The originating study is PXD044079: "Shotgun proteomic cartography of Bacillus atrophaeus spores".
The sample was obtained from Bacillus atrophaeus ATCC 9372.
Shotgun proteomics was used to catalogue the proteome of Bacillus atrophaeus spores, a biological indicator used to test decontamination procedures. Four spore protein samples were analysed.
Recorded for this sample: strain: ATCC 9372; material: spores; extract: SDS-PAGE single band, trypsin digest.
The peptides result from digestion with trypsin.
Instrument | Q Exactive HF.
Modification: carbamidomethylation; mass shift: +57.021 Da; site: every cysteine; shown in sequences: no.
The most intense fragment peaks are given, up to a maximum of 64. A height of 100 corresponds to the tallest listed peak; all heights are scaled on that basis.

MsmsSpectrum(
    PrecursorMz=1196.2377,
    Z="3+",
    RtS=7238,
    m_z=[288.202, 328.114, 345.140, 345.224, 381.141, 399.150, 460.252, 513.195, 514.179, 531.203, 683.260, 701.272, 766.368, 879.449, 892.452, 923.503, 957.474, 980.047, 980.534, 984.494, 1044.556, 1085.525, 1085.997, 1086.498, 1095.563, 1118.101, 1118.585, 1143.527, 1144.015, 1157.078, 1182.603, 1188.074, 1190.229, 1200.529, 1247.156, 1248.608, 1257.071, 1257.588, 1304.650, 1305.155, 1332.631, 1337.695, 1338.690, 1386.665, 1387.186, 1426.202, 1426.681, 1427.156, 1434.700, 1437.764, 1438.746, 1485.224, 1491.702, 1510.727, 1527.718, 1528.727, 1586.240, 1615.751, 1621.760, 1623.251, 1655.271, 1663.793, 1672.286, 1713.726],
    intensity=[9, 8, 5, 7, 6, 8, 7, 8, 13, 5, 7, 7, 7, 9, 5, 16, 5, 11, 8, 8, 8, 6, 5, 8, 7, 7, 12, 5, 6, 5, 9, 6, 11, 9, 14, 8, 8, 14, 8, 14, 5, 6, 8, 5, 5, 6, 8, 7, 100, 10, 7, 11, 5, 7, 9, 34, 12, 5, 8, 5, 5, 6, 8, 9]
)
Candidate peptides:
* QDTADSTPYDEEFEIGYRPNLNVISALMEIR (0.90)
PTMs: none | Formula: C156H240N40O55S | Monoisotopic mass: 3585.6933 Da | Precursor mass error: -0.6 ppm | Matched intensity: 56% | Backbone bonds with an ion: 14 of 30 | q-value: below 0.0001 | From protein: succinate dehydrogenase (sdhB, A0ABM5LZN8) | Protein positions: 14-44 | Taxon: Bacillus atrophaeus | Observed mass: 3585.691 Da | Order not shown by the fragments: Q1-D2, P8-Y9, G16-E29, I30-R31
Fragment ions:
- 288.20: y2
- 328.11: b3-17
- 345.14: b3
- 399.15: b4-17
- 513.20: b5-18
- 514.18: b5-17
- 531.20: b5
- 701.27: b7-18
- 923.50: y16^2
- 980.05: y17^2
- 1044.56: y18^2
- 1118.10: y19^2
- 1182.60: y20^2
- 1190.23: prec-18^3
- 1247.16: y21^2
- 1304.65: y22^2
- 1305.16: y22^2 13C
- 1426.20: y24-17^2
- 1434.70: y24^2
- 1485.22: y25^2
- 1528.73: y26^2
- 1586.24: y27^2
- 1621.76: y28^2
- 1663.79: y29-17^2
- 1672.29: y29^2